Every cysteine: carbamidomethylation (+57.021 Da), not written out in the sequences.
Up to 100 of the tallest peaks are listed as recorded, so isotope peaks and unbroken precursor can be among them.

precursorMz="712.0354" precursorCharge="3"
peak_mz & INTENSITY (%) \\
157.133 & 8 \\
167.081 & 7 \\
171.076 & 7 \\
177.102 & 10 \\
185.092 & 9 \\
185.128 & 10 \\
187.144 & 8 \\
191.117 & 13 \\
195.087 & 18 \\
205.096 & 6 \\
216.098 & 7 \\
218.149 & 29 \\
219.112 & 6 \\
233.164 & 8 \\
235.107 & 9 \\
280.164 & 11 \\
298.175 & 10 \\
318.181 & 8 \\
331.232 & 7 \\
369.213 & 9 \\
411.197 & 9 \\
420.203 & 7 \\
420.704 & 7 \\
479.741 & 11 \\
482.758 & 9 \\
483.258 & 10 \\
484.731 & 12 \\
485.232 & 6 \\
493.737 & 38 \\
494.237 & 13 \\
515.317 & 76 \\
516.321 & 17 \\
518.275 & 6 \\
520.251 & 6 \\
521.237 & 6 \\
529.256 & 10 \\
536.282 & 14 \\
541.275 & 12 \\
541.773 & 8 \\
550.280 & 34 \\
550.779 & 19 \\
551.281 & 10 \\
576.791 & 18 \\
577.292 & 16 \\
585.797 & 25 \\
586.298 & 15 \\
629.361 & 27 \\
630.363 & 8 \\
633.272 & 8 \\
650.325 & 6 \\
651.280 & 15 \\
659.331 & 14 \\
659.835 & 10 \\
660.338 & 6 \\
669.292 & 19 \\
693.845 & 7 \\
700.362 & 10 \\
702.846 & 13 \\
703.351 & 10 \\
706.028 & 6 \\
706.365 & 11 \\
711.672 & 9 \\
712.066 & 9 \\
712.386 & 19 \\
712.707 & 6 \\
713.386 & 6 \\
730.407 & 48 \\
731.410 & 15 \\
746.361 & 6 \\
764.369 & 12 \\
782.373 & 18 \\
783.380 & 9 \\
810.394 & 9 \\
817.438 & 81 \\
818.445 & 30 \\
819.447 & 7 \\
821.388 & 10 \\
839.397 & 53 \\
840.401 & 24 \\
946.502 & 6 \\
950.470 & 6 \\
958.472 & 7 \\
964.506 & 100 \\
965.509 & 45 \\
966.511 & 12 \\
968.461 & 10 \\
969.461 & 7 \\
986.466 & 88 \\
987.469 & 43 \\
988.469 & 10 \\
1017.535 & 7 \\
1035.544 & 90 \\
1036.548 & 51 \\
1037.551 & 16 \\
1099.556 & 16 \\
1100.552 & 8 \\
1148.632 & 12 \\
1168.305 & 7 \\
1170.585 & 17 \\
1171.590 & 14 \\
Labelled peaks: 218.15 y2 | 331.23 y3 | 515.32 y5 | 629.36 y6 | 730.41 y7 | 817.44 y8 | 964.51 y9 | 482.76 y9++ | 1035.54 y10 | 518.28 y10++ | 1148.63 y11 | 195.09 b2 | 669.29 b7 | 782.37 b8 | 839.40 b9 | 420.20 b9++ | 986.47 b10 | 493.74 b10++ | 1099.56 b11 | 550.28 b11++ | 1170.59 b12 | 585.80 b12++ | 659.33 b13++ | 702.85 b14++ | 810.39 b16++ | 946.50 y9-H2O | 1017.54 y10-H2O | 651.28 b7-H2O | 764.37 b8-H2O | 821.39 b9-H2O | 411.20 b9-H2O++ | 968.46 b10-H2O | 484.73 b10-H2O++ | 541.28 b11-H2O++ | 576.79 b12-H2O++ | 650.33 b13-H2O++ | 693.85 b14-H2O++ | 950.47 b19-NH3++ | 958.47 a10 | 706.03 prec-H2O+++ | 157.13 internal IA-CO | 167.08 internal PS-H2O | 177.10 internal GF-CO | 185.09 internal PS | 185.13 internal IA | 191.12 internal AF-CO | 205.10 internal GF | 216.10 internal SQ | 219.11 internal AF | 235.11 internal FS | 280.16 internal PSL-H2O | 298.18 internal PSL | 318.18 internal IGF | 369.21 internal PSLA | 420.70 b9++ isotope | 483.26 y9++ isotope | 485.23 b10-H2O++ isotope | 494.24 b10++ isotope | 516.32 y5 isotope | 541.77 b11-H2O++ isotope | 550.78 b11++ isotope | 551.28 b11++ 2nd isotope | 577.29 b12-H2O++ isotope | 586.30 b12++ isotope | 630.36 y6 isotope | 659.84 b13++ isotope | 660.34 b13++ 2nd isotope | 703.35 b14++ isotope | 706.37 prec-H2O+++ isotope | 731.41 y7 isotope | 783.38 b8 isotope | 818.45 y8 isotope | 819.45 y8 2nd isotope | 840.40 b9 isotope | 965.51 y9 isotope | 966.51 y9 2nd isotope | 969.46 b10-H2O isotope | 987.47 b10 isotope | 988.47 b10 2nd isotope | 1036.55 y10 isotope | 1037.55 y10 2nd isotope | 1100.55 b11 isotope | 1171.59 b12 isotope
Rank 1: GHSQGTTIGFIAFSTNPSLAK, 99%
Mods: none
Formula: C95H148N26O30
Monoisotopic mass: 2133.0855 Da
Cleavages seen: 13 of 20
Measured neutral mass: 2133.084 Da
Cleavage: one end was not made by the enzyme

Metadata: Protein cleavage by trypsin. Fragment ions were generated by HCD.